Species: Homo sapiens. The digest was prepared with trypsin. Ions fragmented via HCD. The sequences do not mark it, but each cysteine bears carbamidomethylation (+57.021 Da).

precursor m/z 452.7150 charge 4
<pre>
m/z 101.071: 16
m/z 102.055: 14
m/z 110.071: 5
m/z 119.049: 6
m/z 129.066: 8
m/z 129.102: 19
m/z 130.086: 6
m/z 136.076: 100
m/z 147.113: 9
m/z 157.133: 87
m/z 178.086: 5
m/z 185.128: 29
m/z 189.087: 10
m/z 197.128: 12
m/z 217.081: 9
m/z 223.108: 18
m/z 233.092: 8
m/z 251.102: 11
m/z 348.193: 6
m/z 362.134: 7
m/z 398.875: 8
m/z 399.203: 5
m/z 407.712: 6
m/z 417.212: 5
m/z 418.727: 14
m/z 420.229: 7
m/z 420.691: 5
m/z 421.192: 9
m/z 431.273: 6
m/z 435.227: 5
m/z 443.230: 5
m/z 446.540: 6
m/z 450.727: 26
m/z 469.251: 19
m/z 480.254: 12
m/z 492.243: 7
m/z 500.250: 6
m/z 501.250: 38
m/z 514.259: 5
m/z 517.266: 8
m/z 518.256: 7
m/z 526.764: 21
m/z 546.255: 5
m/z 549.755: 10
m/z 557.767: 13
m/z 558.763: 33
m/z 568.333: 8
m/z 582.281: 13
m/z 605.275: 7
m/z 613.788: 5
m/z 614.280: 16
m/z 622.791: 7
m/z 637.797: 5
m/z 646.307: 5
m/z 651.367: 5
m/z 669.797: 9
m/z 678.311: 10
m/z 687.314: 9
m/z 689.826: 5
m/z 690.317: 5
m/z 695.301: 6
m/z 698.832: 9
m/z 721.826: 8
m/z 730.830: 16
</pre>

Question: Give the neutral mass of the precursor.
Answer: 1806.831 Da = 4 × (m/z − 1.00728).

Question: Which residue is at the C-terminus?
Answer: Lysine, i.e. K.

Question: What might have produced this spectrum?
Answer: AIYSEQDTGQM(ox)HRQK
Assignment confidence: 0.99

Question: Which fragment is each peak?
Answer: y1 147.113; y3 431.273; y4 568.333; y7++ 450.727; y8++ 501.250; y9++ 558.763; y10++ 622.791; y11++ 687.314; y12++ 730.830; b2 185.128; b3 348.193; b4 435.227; y1-H2O 129.102; y1-NH3 130.086; y5-CH4SO 651.367; y7-CH4SO++ 418.727; y8-CH4SO++ 469.251; y8-H2O++ 492.243; y9-CH4SO++ 526.764; y9-H2O++ 549.755; y10-H2O++ 613.788; y10-NH3++ 614.280; y11-H2O++ 678.311; y12-CH4SO++ 698.832; y12-H2O++ 721.826; b4-H2O 417.212; b5-H2O 546.255; a2 157.133; SE-CO internal 189.087; SE internal 217.081; YS-CO internal 223.108; YS-H2O internal 233.092; YS internal 251.102; immonium Q 101.071; immonium E 102.055; immonium H 110.071; immonium Y 136.076

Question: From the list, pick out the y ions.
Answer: y1, y3, y4, y7, y8, y9, y10, y11 and y12.